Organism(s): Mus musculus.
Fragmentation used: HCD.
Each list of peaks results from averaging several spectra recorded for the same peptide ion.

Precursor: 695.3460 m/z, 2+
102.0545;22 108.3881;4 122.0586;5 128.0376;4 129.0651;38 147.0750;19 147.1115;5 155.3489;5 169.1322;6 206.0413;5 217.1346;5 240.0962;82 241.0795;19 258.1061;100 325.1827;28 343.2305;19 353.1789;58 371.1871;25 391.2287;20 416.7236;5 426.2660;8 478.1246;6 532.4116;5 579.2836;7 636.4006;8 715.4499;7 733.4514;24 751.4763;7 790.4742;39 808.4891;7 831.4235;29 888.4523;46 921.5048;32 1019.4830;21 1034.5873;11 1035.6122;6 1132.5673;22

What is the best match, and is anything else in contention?
#1 EQIMGPPIT(ph)PVK | very strong, 99%

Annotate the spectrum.
mz,ion
102.0545,a1
147.1115,y1
240.0962,b2-H2O
241.0795,b2-NH3
258.1061,b2
343.2305,y3
353.1789,b3-H2O
371.1871,b3
426.2660,y4-H3PO4
636.4006,y6-H3PO4
733.4514,y7-H3PO4
790.4742,y8-H3PO4
831.4235,y7
888.4523,y8
921.5048,y9-H3PO4
1019.4830,y9
1034.5873,y10-H3PO4
1132.5673,y10